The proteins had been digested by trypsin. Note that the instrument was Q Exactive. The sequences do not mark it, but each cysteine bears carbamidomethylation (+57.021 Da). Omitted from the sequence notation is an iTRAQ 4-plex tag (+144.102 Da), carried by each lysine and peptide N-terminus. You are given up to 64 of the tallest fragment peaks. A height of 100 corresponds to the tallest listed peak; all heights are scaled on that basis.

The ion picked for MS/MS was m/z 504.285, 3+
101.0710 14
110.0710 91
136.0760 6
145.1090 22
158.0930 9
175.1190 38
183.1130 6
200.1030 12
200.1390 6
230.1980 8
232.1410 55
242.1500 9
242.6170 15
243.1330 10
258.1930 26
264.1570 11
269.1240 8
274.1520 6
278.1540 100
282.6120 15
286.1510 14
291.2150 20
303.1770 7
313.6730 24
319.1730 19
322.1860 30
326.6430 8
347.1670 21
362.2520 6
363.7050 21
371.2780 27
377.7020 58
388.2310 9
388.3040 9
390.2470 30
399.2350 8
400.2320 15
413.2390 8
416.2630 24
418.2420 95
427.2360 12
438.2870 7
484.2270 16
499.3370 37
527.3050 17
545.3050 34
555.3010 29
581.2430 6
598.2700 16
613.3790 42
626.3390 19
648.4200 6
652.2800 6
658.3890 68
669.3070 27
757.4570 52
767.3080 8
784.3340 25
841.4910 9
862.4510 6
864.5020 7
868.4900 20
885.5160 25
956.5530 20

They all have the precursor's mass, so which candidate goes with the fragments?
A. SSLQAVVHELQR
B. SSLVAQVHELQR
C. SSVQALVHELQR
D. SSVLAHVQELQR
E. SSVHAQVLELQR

Final answer: E, SSVHAQVLELQR.

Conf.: 0.99
Assignments: y1 175.12 | y2 303.18 | y3 416.26 | y4 545.31 | y5 658.39 | y6 757.46 | y7 885.52 | y8 956.55 | b1 232.14 | b2 319.17 | b3 418.24 | b4 555.30 | b4++ 278.15 | b5 626.34 | b5++ 313.67 | b6++ 377.70 | b7++ 427.24 | y1-NH3 158.09 | y2-NH3 286.15 | y3-NH3 399.24 | y7-NH3 868.49 | b3-H2O 400.23 | a3 390.25 | a4 527.31 | internal AQ 200.10 | internal LQ 242.15 | internal LE 243.13 | Imm-Q 101.07 | Imm-H 110.07 | whole tag 145.11